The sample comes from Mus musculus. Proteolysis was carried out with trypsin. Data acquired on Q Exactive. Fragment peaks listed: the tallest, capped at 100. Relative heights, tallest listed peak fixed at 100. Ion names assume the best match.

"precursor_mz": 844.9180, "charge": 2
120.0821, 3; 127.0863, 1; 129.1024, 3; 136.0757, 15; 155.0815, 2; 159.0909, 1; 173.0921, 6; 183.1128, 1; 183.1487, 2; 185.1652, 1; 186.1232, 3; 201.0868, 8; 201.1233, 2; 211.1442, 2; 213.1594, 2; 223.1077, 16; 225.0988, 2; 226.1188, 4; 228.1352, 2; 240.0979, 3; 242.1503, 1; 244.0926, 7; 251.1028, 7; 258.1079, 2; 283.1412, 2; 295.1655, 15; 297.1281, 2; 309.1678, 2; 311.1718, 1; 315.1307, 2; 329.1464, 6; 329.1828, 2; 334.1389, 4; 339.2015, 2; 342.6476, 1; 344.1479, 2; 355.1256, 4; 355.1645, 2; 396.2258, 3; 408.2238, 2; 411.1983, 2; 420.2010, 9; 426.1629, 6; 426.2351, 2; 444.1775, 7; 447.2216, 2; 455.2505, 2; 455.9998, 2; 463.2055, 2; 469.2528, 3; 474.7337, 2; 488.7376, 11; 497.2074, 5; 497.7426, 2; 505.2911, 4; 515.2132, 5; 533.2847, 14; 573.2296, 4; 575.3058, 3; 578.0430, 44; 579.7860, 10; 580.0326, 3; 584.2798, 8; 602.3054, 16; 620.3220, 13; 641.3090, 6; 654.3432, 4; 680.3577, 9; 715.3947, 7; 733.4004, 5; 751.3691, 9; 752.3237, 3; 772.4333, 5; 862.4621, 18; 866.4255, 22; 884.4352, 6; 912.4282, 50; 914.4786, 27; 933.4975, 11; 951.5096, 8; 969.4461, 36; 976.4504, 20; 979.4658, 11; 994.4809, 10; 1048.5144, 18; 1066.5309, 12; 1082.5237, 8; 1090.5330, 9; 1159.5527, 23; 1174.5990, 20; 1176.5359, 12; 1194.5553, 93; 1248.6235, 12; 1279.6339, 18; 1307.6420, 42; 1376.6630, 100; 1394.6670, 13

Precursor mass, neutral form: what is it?
1687.821 Da, which is the difference m/z − 1.00728 multiplied by 2.

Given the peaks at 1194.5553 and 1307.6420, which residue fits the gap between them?
Observed difference: 113.0867. Matching residue: leucine or isoleucine (L/I). Residue mass: 113.0841.

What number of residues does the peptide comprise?
Its length is 15 residues.

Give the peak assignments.
mz,ion
1376.6630,b13-H2O
1194.5553,b11
912.4282,b8
1307.6420,b12
969.4461,b9
914.4786,y8
223.1077,internal-SY-CO
136.0757,imm. Y
295.1655,y2
1394.6670,b13
1176.5359,b11-H2O
420.2010,internal-HGPQ
201.0868,b2
444.1775,b4
244.0926,internal-QD
251.1028,internal-SY
173.0921,a2
426.1629,b4-H2O
329.1464,b3
515.2132,b5
497.2074,b5-H2O
226.1188,internal-PQ
334.1389,internal-DAF
240.0979,internal-EQ-H2O
120.0821,imm. F
396.2258,internal-GPQL
155.0815,internal-GP
447.2216,internal-DAFI
315.1307,internal-QDA
426.2351,internal-PQLS
339.2015,internal-PQL
201.1233,internal-LS
258.1079,internal-EQ
283.1412,internal-GPQ
329.1828,internal-QLS
311.1718,internal-QLS-H2O
242.1503,internal-QL
183.1128,internal-LS-H2O
127.0863,internal-GP-CO

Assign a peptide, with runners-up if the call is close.
AEQDAFIHGPQLSYL
Posterior probability: 99%

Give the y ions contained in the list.
y2 and y8.

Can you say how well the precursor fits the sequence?
The m/z should be 844.9176 in theory, so the error is +0.5 ppm.